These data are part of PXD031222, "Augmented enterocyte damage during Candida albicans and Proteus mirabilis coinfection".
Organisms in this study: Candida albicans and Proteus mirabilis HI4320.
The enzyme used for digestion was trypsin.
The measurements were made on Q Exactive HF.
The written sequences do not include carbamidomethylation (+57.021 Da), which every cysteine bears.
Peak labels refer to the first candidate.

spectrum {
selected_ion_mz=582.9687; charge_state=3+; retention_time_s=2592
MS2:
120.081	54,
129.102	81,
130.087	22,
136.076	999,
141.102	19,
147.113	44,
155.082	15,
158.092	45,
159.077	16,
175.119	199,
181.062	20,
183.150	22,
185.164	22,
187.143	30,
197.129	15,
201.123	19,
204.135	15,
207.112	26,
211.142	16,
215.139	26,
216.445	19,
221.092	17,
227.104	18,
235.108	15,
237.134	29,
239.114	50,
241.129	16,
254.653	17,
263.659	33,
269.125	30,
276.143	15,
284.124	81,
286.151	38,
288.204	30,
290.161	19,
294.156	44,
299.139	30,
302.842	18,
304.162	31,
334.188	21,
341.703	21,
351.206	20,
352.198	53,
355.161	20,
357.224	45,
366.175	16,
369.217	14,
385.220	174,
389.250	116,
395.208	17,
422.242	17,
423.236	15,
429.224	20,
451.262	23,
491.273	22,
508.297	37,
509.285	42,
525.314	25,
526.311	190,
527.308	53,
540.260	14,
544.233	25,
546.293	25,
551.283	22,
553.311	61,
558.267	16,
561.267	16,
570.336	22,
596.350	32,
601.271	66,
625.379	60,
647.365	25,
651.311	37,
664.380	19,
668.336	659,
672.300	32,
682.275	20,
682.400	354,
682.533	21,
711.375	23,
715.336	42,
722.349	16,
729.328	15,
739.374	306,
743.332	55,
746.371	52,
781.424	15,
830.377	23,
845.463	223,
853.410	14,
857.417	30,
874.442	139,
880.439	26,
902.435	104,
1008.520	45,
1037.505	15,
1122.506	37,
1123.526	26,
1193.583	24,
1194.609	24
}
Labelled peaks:
y1 +R: 175.119
y2 +L: 288.204
y3 +T: 389.250
y4 +H: 526.311
y4(2+): 263.659
y5 +V: 625.379
y6 +G: 682.400
y6(2+): 341.703
y7 +Y: 845.463
y7(2+): 423.236
y8 +Y: 1008.520
b2 +RE: 286.151
b3 +V: 385.220
b5 +PA: 553.311
b6 +D: 668.336
b7 +A: 739.374
b8 +Y: 902.435
y1-NH3: 158.092
y4-H2O: 508.297
y4-NH3: 509.285
y4-H2O(2+): 254.653
b2-NH3: 269.125
b6-NH3: 651.311
b7-NH3: 722.349
a3: 357.224
a5: 525.314
a7: 711.375
a8: 874.442
int. TL-CO: 187.143
int. VP: 197.129
int. AY-CO: 207.112
int. TL: 215.139
int. YG: 221.092
int. AY: 235.108
int. VH: 237.134
int. HT: 239.114
int. PAD: 284.124
int. GVH: 294.156
int. HTL-H2O: 334.188
int. HTL: 352.198
int. PADA: 355.161
immonium Y: 136.076
Match: REVPADAYYGVHTLR (very strong)
Modified residues: none; Formula: C78H119N23O23; Calculated mass: 1745.8849 Da; Cleavages seen: 12 of 14; Protein: Aspartate ammonia-lyase (aspA, B4EXE5); Taxon: Proteus mirabilis